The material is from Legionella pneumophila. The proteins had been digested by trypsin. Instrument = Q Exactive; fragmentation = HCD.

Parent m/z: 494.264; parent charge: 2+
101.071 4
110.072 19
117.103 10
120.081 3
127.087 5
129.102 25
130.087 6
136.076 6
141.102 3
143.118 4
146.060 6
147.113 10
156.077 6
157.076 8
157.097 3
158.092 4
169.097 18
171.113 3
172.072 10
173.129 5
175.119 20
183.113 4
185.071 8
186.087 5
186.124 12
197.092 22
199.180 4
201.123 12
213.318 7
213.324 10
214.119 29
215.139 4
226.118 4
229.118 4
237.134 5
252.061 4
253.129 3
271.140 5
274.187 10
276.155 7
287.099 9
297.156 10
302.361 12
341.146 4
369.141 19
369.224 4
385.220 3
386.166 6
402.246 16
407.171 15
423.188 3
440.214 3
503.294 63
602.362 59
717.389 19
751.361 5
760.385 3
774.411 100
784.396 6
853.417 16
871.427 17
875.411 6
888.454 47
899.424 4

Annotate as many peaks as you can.
mz,ion
101.07,immonium Q
158.09,y1-NH3
172.07,int. NG
173.13,int. VT-CO
175.12,y1
183.11,int. VT-H2O
186.12,a2
197.09,b2-NH3
201.12,int. VT
214.12,b2
253.13,b3-H2O
271.14,b3
274.19,y2
287.10,int. NGD
369.14,b4-NH3
385.22,y3-NH3
386.17,b4
402.25,y3
503.29,y4
602.36,y5
717.39,y6
774.41,y7
871.43,y8-NH3
888.45,y8

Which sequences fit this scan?
VNGDVTQVR
P(correct): 0.99

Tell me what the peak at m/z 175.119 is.
The peak at m/z 175.119 belongs to y1, i.e. the last residue (R), charge 1+.